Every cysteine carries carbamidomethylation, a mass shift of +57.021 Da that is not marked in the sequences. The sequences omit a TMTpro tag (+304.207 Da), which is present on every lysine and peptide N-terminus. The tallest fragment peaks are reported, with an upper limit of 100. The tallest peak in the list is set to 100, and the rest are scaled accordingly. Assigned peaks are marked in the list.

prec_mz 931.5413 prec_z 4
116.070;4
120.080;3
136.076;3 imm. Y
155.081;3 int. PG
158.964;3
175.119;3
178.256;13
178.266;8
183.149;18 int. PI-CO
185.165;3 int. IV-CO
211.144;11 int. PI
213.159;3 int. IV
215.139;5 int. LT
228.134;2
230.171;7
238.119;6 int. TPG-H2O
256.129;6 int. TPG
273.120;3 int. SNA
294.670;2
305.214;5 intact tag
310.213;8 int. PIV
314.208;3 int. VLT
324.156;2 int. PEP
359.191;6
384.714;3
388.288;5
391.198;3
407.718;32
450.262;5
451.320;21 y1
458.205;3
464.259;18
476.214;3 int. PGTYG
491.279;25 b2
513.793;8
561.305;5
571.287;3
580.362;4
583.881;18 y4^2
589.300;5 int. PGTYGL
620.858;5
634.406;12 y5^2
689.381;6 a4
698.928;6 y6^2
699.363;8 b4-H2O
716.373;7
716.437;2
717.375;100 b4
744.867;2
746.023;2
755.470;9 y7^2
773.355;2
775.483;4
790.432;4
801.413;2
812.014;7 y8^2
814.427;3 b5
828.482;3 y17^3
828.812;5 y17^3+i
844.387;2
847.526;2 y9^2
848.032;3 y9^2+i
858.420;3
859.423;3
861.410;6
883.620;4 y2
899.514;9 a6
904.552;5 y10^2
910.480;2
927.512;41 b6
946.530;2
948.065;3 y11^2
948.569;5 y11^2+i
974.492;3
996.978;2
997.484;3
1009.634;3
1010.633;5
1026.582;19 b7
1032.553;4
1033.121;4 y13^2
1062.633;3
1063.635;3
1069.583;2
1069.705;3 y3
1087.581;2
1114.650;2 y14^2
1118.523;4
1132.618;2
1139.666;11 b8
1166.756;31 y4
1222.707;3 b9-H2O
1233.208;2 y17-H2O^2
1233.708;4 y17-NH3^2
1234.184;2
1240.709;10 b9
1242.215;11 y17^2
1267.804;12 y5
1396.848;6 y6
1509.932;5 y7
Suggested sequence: GEPEPIVLTPGTYGLSNALLETPWKK
P(correct): 99%
PTMs: only the fixed ones; Molecular formula: C154[13C]21H279N33[15N]6O48; Monoisotopic mass: 3722.1116 Da; Matched intensity: 69%; Cleavages seen: 20 of 25; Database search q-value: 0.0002; Source protein: Transport and Golgi organization 2 homolog (Tango2, P54797); Position in protein: 141-166; Taxon: Mus musculus; Measured neutral mass: 3722.136 Da; Residues whose order the peaks leave open: G1-E2, P3-E4, P10-T12, G14-L15

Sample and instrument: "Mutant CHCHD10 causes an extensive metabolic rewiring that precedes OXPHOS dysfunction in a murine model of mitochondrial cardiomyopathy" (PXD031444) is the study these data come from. This one is from Mus musculus. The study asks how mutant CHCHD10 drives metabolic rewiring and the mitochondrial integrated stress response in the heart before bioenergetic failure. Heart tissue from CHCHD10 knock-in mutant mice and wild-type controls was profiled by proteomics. Digest: trypsin. The spectra come from Orbitrap Fusion Lumos, and fragmentation was by HCD.